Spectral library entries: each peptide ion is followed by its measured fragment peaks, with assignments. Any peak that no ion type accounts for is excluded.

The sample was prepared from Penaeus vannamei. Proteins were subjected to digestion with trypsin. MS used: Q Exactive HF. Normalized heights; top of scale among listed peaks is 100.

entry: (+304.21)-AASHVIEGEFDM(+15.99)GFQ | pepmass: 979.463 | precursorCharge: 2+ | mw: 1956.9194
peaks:
[110.071, 56] = imm(H)
[130.050, 33] = y1-NH3
[147.076, 68] = y1
[294.145, 26] = y2
[376.241, 67] = b1
[447.282, 33] = b2
[506.786, 36] = b7 2+
[534.308, 35] = b3
[535.304, 27] = b8 2+
[599.819, 37] = b9 2+
[671.371, 100] = b4
[730.866, 63] = b11 2+
[770.439, 90] = b5
[883.527, 48] = b6
[1012.575, 31] = b7
Estimated confidence: 99%

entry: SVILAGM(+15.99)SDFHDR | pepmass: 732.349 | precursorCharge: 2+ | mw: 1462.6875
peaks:
[110.071, 49] = imm(H)
[159.114, 56] = a2
[175.119, 56] = y1
[187.108, 100] = b2
[300.191, 78] = b3
[574.271, 40] = y4
[776.328, 19] = y6
[916.390, 49] = y8-CH4SO
[980.390, 24] = y8
[987.429, 63] = y9-CH4SO
[1051.425, 26] = y9
[1100.514, 30] = y10-CH4SO
Estimated confidence: 99%